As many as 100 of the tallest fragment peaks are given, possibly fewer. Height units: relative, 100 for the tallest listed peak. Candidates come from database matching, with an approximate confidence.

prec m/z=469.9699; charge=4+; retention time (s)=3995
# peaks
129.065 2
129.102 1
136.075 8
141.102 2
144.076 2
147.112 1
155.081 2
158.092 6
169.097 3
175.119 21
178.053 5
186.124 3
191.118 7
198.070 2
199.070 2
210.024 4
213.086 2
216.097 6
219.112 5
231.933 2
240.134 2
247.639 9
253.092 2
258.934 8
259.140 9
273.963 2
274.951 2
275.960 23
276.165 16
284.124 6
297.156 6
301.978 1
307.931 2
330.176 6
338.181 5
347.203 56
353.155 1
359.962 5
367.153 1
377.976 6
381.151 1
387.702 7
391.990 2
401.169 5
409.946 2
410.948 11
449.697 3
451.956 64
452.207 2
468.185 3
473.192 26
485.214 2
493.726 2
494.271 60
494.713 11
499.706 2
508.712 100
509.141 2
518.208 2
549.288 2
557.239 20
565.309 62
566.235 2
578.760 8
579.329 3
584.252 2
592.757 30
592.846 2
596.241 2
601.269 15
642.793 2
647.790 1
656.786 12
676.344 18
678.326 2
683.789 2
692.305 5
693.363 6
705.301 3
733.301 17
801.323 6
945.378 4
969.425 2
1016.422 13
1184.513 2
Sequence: SQHDQHPDAPAQAFATR
Match confidence: 0.90
Also possible: none
PTMs: none
Molecular formula: C79H117N27O27
Calculated monoisotopic mass: 1875.8612 Da
Precursor mass error: -5.7 ppm
Cleavages seen: 14 of 16
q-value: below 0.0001
Organism: Pseudomonas aeruginosa
Residues the ladder does not order: S1-Q2, P7-D8
Assigned peaks: b9++ 508.712; y5 565.309; y4 494.271; y3 347.203; b11++ 592.757; b8++ 473.192; y1 175.119; b10++ 557.239; y6-NH3 676.344; b6 733.301; y2 276.165; b9 1016.422; b12++ 656.786; y4++ 247.639; y2-NH3 259.140; internal AF-CO 191.118; y3-NH3 330.176; internal PAQ 297.156; b2 216.097; y6 693.363; y1-NH3 158.092; internal PDA 284.124; internal AF 219.112; y6-H2O++ 338.181; b13++ 692.305; b8 945.378; b4 468.185; a6 705.301; internal AP 169.097; internal HDQH 518.208; b11 1184.513; b5 596.241; internal AP-CO 141.102; internal APA 240.134; b2-NH3 199.070; b9-H2O++ 499.706; internal PD 213.086; internal HD 253.092; b13-NH3++ 683.789; internal QHD 381.151; b3 353.155; b6++ 367.153

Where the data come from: Sample origin: Pseudomonas aeruginosa PAO1. Sample details: strain: PAO1; material: cell lysate; medium: iron-starvation medium. The protease here was trypsin. Data were collected on Q Exactive.